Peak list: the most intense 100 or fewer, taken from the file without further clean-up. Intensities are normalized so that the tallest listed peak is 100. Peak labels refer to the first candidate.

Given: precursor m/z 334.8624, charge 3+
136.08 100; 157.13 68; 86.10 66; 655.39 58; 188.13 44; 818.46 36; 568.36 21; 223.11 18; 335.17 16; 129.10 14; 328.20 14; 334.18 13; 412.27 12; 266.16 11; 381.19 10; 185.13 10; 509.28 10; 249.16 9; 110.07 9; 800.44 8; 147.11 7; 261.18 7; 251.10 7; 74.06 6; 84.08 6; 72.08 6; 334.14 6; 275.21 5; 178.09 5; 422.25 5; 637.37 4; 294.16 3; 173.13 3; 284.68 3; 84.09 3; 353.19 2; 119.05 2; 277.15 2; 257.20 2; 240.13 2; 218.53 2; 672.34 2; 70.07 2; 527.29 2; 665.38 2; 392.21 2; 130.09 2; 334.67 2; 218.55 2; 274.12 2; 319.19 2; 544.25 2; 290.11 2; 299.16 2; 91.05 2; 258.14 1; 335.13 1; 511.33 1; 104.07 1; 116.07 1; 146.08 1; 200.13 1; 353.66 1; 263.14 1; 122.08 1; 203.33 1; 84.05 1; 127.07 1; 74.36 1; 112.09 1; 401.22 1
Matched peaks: y1 = 147.11; y1^2+ = 74.06; y2 = 275.21; y3 = 412.27; y4 = 511.33; y5 = 568.36; y5^2+ = 284.68; y6 = 655.39; y6^2+ = 328.20; y7 = 818.46; b2 = 185.13; y1-H2O = 129.10; y1-NH3 = 130.09; y2-H2O = 257.20; y6-H2O = 637.37; y6-H2O^2+ = 319.19; y7-H2O = 800.44; y7-NH3^2+ = 401.22; a2 = 157.13; int. YS-CO = 223.11; int. LY-CO = 249.16; int. YS = 251.10; int. HK = 266.16; int. LY = 277.15; int. GVH = 294.16; int. SGVH = 381.19; int. GVHK = 422.25; V immonium = 72.08; K-NH3 immonium = 84.08; L/I immonium = 86.10; H immonium = 110.07; Y immonium = 136.08
Putative peptide: ALYSGVHKK
ID confidence: high
Monoisotopic mass: 1001.5658 Da
Error: -0.4 ppm
Explained intensity: 78%
Backbone bonds with an ion: 7 of 8

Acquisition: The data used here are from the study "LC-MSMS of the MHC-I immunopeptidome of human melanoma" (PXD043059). Organism: Homo sapiens. Data were acquired on peptides that had not been treated with a protease. The mass spectrometer used for acquisition was orbitrap.